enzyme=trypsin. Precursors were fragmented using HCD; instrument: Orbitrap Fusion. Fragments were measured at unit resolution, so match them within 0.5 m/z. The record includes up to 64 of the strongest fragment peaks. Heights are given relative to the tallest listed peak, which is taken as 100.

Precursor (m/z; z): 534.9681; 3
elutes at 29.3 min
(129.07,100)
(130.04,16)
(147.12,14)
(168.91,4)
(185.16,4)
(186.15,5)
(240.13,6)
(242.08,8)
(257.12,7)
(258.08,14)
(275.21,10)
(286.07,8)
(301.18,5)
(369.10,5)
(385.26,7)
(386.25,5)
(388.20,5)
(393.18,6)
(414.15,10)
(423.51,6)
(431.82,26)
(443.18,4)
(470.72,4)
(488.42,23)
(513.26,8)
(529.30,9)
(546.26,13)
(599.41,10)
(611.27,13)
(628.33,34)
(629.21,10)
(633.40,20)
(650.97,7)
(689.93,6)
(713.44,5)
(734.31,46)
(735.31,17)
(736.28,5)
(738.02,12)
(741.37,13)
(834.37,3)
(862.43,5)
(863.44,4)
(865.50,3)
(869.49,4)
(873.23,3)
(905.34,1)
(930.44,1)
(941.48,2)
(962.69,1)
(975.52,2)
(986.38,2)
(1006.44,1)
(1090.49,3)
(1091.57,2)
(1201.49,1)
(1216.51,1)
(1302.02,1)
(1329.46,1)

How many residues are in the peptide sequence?
Peptide length = 15 residues.

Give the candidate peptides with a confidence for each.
{"KGDIVDIKGMGTIQK": "99%"}

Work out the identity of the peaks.
y1-H2O (129.07) | y1 (147.12) | b2 (186.15) | y2-NH3 (258.08) | y2 (275.21) | b3 (301.18) | y3 (388.20) | b4 (414.15) | y8++ (431.82) | y9++ (488.42) | b5 (513.26) | y5 (546.26) | b12-H2O++ (599.41) | b6-NH3 (611.27) | b6 (628.33) | b6 isotope (629.21) | y7 (734.31) | y7 isotope (735.31) | y14++ (738.02) | b7 (741.37) | y8 (862.43) | b8 (869.49) | y9 (975.52) | y10 (1090.49) | y10 isotope (1091.57)